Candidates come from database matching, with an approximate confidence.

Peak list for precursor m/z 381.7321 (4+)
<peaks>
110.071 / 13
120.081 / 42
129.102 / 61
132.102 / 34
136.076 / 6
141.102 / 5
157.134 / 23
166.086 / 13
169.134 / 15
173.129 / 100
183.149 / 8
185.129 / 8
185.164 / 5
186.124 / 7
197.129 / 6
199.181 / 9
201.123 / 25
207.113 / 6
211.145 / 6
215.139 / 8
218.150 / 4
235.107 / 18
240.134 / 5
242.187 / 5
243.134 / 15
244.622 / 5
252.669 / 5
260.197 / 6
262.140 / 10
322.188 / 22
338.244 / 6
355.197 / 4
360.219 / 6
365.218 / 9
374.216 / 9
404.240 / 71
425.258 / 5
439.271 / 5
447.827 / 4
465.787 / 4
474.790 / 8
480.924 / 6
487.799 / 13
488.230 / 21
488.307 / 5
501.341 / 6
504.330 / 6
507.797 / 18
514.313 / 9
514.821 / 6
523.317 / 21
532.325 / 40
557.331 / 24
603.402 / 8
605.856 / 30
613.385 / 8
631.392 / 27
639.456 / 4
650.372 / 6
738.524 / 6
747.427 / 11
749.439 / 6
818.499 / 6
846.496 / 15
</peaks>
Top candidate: SLLPVLRSGHVKAF, probability 0.90
Molecular formula: C71H118N20O17; Monoisotopic mass: 1522.8984 Da; Cleavages seen: 6 of 13; From protein: Trifunctional purine biosynthetic protein adenosine-3 (GART, P22102); Position in protein: 665-678; Species: Homo sapiens; Measured neutral mass: 1522.899 Da
Peak labels:
166.09 → y1
365.22 → y3
507.80 → y9(2+)
557.33 → y10(2+)
605.86 → y11(2+)
404.24 → y11(3+)
201.12 → b2
173.13 → a2
110.07 → immonium H
120.08 → immonium F

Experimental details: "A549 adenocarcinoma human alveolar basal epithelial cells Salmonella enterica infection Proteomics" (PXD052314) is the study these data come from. Species in the dataset: Escherichia coli and Homo sapiens. Sample details: strain: A549; material: cells. Note that the peptides were measured with no protease digestion. Fragment spectra were generated by HCD and measured on Orbitrap Exploris 480.